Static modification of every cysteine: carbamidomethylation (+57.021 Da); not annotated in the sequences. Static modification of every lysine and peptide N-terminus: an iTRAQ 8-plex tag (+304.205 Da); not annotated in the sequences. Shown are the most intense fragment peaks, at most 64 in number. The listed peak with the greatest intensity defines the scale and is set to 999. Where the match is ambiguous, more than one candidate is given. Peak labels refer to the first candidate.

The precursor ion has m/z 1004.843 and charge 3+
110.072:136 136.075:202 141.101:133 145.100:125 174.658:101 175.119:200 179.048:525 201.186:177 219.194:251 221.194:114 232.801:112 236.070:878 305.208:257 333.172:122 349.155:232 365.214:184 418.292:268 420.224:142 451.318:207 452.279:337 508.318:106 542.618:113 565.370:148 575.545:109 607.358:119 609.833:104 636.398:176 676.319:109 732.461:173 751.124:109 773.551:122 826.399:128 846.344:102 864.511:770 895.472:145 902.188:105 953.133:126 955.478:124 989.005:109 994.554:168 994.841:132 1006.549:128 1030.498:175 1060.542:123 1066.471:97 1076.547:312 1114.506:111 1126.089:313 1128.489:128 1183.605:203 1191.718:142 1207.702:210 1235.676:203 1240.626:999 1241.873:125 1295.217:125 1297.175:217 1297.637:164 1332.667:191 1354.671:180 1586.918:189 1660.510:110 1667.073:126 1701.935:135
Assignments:
b21++: 1240.626
y2: 236.070
b5: 864.511
y1: 179.048
b1: 452.279
b18++: 1126.089
b17++: 1076.547
y3: 349.155
b22++: 1297.175
b19++: 1183.605
Imm-Y: 136.075
b23++: 1332.667
b3: 636.398
b2: 565.370
b14++: 895.472
Imm-H: 110.072
y21-NH3++: 1066.471
Best hit: FLALDPAADYITGHTFNVDGGIAIGC (99%)
PTMs: only the fixed ones
Bond coverage: 13 of 25
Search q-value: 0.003
Protein: 3-oxoacyl-[acyl-carrier-protein] reductase (FABG, B7G1R8)
Position in protein: 228-253
Protein's organism: Phaeodactylum tricornutum
Precursor neutral mass: 3011.507 Da
Order taken from the database: L4-D5, P6-H14, T15-N17

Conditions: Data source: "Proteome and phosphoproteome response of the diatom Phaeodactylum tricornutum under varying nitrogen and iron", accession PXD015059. The sample analysed here came from Phaeodactylum tricornutum. Recorded for this sample: material: cells. Digested with trypsin. Measured on LTQ Orbitrap Velos.